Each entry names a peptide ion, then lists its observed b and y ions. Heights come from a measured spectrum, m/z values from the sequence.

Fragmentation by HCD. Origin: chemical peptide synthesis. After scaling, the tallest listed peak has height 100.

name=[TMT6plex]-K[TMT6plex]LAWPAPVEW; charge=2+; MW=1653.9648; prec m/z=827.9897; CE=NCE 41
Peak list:
205.097/16 y1
334.140/5 y2
433.208/1 y3
527.844/17 b5++
530.261/9 y4
563.363/53 b6++
587.428/74 b1
611.889/3 b7++
661.423/2 b8++
698.351/1 y6
700.512/61 b2
771.549/100 b3
957.629/56 b4
1054.681/4 b5
1125.719/14 b6
END

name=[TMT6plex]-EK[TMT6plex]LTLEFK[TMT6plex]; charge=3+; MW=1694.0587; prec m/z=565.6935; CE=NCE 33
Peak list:
358.739/26 b2++
376.276/21 y1
415.281/44 b3++
465.805/92 b4++
522.347/59 b5++
523.344/55 y2
586.868/100 b6++
652.387/44 y3
660.402/19 b7++
668.934/28 y7++
765.471/32 y4
866.518/18 y5
930.602/5 b4
979.603/8 y6
1172.729/3 b6
END

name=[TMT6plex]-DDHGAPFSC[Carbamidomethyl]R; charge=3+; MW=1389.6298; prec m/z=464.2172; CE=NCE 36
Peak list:
175.119/12 y1
299.145/100 b3++
327.656/73 b4++
333.655/15 y5++
335.150/3 y2
345.197/8 b1
363.174/10 b5++
422.182/19 y3
460.224/49 b2
569.250/34 y4
597.283/5 b3
654.304/14 b4
666.303/69 y5
725.342/9 b5
737.340/6 y6
794.361/13 y7
END

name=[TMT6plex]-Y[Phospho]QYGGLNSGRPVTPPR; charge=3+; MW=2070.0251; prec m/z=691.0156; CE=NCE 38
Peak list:
175.119/36 y1
272.172/7 y2
333.700/8 y6++
369.224/45 y3
411.751/2 y7++
440.262/7 y8++
470.272/17 y4
473.200/19 b1
483.778/11 y9++
540.799/10 y10++
569.341/5 y5
597.341/6 y11++
601.258/22 b2
625.852/9 y12++
654.363/23 y13++
666.393/100 y6
703.327/46 b10++
735.894/17 y14++
764.322/13 b3
799.924/17 y15++
801.387/10 b12++
821.343/13 b4
851.911/12 b13++
878.365/34 b5
900.438/5 b14++
948.964/13 b15++
991.449/15 b6
1105.492/5 b7
1249.545/3 b9
END

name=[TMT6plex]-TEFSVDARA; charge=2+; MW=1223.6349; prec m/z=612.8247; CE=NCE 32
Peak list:
246.156/11 y2
317.193/100 y3
331.218/4 b1
460.260/7 b2
568.301/10 b8++
607.329/4 b3
618.321/2 y6
694.361/6 b4
765.389/5 y7
793.429/4 b5
894.432/3 y8
908.456/63 b6
979.493/2 b7
END

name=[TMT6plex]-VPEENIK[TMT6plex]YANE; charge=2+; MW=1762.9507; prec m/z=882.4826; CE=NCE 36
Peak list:
329.239/100 b1
634.884/15 b7++
684.377/6 b4
716.416/12 b8++
751.935/10 b9++
798.419/18 b5
808.956/5 b10++
853.462/29 y5
911.504/8 b6
966.546/9 y6
1080.589/14 y7
1209.631/12 y8
1338.674/6 y9
1435.727/75 y10
END

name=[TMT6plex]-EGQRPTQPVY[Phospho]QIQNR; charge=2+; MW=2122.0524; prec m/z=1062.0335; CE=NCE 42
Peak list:
175.119/100 y1
289.162/34 y2
359.213/36 b1
416.234/18 b2
417.220/26 y3
513.780/11 b7++
530.305/12 y4
544.293/29 b3
562.307/17 b8++
611.841/28 b9++
658.363/72 y5
700.394/38 b4
733.356/16 b10++
898.494/16 b6
1026.553/11 b7
1097.514/21 y8
END

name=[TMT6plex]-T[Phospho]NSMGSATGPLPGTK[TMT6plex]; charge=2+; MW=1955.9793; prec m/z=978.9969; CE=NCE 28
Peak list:
376.276/35 y1
411.184/21 b1
477.323/7 y2
525.227/5 b2
534.345/7 y3
612.259/6 b3
631.398/100 y4
800.321/7 b5
841.534/15 y6
898.556/26 y7
958.390/7 b7
999.604/17 y8
1059.438/6 b8
1116.459/6 b9
1214.694/18 y11
1326.596/22 b11
1432.767/7 y13
1581.718/7 b14
END

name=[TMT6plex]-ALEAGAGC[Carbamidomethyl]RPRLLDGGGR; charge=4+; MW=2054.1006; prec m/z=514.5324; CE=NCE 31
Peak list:
175.119/14 y1
232.140/2 y2
289.162/2 y3
301.207/9 b1
346.183/61 y4
414.291/24 b2
438.567/4 y12+++
456.917/16 b11+++
461.210/17 y5
470.770/24 y9++
481.253/7 y14+++
494.612/3 b12+++
504.932/80 y15+++
532.306/5 b13+++
543.334/71 b3
547.946/3 y16+++
558.295/15 b9++
570.649/100 b14+++
574.294/9 y6
585.641/11 y17+++
608.663/5 b16+++
614.371/14 b4
627.670/19 b17+++
657.346/5 y12++
671.393/32 b5
687.378/9 y7
692.865/5 y13++
741.414/7 b12++
742.430/6 b6
END

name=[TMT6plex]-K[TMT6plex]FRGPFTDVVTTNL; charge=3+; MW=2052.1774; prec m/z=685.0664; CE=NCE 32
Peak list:
132.102/4 y1
246.145/18 y2
347.193/5 y3
445.802/1 b3++
448.240/2 y4
596.374/2 b6++
646.898/2 b7++
704.411/100 b8++
753.945/84 b9++
803.479/66 b10++
854.003/21 b11++
904.527/8 b12++
961.549/10 b13++
END

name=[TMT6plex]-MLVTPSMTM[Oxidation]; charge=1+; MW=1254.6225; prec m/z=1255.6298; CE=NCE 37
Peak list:
166.053/3 y1
267.101/5 y2
361.211/64 b1
398.141/1 y3
474.295/100 b2
573.363/79 b3
582.226/5 y5
674.411/45 b4
683.274/1 y6
858.496/10 b6
989.536/2 b7
1090.584/1 b8
END